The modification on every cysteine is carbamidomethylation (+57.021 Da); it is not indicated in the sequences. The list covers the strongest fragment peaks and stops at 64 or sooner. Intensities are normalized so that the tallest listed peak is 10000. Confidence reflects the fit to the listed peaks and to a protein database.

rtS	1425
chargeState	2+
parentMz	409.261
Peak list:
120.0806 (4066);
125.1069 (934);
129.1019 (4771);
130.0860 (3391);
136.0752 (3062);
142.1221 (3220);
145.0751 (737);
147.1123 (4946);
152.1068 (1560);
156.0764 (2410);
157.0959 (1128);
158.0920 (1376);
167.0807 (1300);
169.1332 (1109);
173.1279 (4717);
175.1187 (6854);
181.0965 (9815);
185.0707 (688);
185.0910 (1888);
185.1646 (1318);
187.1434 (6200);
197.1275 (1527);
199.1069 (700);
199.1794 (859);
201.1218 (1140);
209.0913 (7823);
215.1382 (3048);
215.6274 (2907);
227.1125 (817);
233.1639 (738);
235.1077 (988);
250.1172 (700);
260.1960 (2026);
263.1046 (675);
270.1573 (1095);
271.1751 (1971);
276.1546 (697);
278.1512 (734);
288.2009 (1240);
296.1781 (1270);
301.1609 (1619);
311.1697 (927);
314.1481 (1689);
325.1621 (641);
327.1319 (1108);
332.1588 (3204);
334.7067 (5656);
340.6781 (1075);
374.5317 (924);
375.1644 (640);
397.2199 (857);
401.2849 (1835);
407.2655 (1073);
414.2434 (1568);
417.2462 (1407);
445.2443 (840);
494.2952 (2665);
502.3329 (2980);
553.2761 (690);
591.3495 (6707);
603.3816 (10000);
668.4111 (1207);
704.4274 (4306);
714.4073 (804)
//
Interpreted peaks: y(1) = 175.12, y(2) = 288.20, y(3) = 401.28, y(4) = 502.33, y(5) = 603.38, y(6) = 704.43, b(2) = 215.14, y(1)-NH3 = 158.09, y(2)-NH3 = 271.18, b(2)-H2O = 197.13, a(2) = 187.14
Best match: LTTTILR
Confidence in the match: confident
Also possible: -
Molecular formula: C36H68N10O11; Monoisotopic mass: 816.5069 Da; Share of listed intensity explained: 27%; Bond coverage: 6 of 6; Protein's organism: Mus musculus; Precursor neutral mass: 816.507 Da

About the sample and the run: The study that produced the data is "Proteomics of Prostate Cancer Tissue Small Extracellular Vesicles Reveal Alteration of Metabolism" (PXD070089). This one is from Mus musculus. Sample details: material: prostate tissue small extracellular vesicles; extract: ultracentrifugation with iodixanol density cushion. The sample was digested using trypsin. Fragmentation was carried out by HCD, with Q Exactive HF as the instrument.